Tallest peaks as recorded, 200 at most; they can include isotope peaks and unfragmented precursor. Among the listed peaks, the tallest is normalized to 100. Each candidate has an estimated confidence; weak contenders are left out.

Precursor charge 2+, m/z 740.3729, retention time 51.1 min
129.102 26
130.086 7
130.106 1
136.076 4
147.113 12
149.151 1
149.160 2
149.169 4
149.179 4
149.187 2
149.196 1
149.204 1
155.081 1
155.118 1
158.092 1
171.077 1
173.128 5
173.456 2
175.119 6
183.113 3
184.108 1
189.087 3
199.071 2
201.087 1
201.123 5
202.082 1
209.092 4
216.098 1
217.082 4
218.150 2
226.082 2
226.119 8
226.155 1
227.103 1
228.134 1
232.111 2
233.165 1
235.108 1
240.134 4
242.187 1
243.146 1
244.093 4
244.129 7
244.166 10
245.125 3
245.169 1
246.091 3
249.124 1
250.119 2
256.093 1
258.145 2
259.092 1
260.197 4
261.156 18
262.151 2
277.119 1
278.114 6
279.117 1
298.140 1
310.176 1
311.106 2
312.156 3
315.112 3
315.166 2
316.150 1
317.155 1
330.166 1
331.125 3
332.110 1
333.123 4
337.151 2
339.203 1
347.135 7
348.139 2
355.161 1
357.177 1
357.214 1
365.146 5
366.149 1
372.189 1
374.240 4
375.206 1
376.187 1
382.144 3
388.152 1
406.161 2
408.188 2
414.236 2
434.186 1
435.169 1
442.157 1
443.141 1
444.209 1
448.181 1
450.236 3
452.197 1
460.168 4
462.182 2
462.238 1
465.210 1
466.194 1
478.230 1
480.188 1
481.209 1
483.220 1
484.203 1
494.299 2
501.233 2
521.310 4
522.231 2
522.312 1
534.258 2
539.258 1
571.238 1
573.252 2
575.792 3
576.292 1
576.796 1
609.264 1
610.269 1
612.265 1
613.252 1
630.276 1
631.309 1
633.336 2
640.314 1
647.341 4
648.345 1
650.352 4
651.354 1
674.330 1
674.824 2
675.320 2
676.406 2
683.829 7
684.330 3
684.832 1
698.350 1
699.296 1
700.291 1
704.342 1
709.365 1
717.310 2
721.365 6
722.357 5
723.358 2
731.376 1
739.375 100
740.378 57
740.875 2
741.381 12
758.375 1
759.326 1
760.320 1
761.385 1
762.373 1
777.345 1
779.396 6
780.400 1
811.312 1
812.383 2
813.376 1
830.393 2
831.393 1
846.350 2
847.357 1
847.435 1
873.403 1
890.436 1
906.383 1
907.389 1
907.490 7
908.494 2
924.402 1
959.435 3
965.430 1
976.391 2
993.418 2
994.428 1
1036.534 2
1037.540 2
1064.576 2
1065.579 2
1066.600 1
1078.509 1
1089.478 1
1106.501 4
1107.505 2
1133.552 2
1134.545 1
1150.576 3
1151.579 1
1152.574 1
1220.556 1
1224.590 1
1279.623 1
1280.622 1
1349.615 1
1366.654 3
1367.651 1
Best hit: ISENEKEEFLNK - very high
PTMs: none; Formula: C64H102N16O24; Monoisotopic mass: 1478.7253 Da; Error: +4.0 ppm; Organism: Fusobacterium nucleatum
Assignments:
- y1 +K, 147.113
- y2 +N, 261.156
- y3 +L, 374.240
- y4 +F, 521.310
- y5 +E, 650.352
- y6 +E, 779.396
- y7 +K, 907.490
- y8 +E, 1036.534
- y9 +N, 1150.576
- y9²⁺, 575.792
- y10 +E, 1279.623
- y10²⁺, 640.314
- y11 +S, 1366.654
- y11²⁺, 683.829
- b2 +IS, 201.123
- b3 +E, 330.166
- b4 +N, 444.209
- b5 +E, 573.252
- b7 +KE, 830.393
- b8 +E, 959.435
- b9 +F, 1106.501
- y1-H2O, 129.102
- y1-NH3, 130.086
- y2-H2O, 243.146
- y2-NH3, 244.129
- y3-NH3, 357.214
- y6-H2O, 761.385
- y6-NH3, 762.373
- y9-NH3, 1133.552
- y10-H2O²⁺, 631.309
- y11-NH3, 1349.615
- y11-H2O²⁺, 674.824
- y11-NH3²⁺, 675.320
- b2-H2O, 183.113
- b3-H2O, 312.156
- b7-H2O, 812.383
- b9-NH3, 1089.478
- a2, 173.128
- a9, 1078.509
- internal SEN, 331.125
- internal NEK, 372.189
- internal FLN, 375.206
- internal EEF-H2O, 388.152
- internal EEF, 406.161
- internal SENE, 460.168
- internal ENEK, 501.233
- internal KEEF, 534.258
- y1-H2O iso1, 130.106
- y4 iso1, 522.312
- y9²⁺ iso1, 576.292
- y9²⁺ iso2, 576.796
- y5 iso1, 651.354
- y11²⁺ iso1, 684.330
- y11²⁺ iso2, 684.832
- y6 iso1, 780.400
- b7 iso1, 831.393
- y7 iso1, 908.494
- y8 iso1, 1037.540
- b9 iso1, 1107.505
- y9 iso1, 1151.579
- y9 iso2, 1152.574
- y10 iso1, 1280.622
- y11 iso1, 1367.651

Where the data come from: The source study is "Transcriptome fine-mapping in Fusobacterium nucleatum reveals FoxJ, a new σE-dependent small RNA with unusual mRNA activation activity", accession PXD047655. Sample origin: Fusobacterium nucleatum subsp. nucleatum ATCC 23726. The proteins underwent trypsin digestion. MS/MS on Orbitrap Fusion, fragmentation by HCD.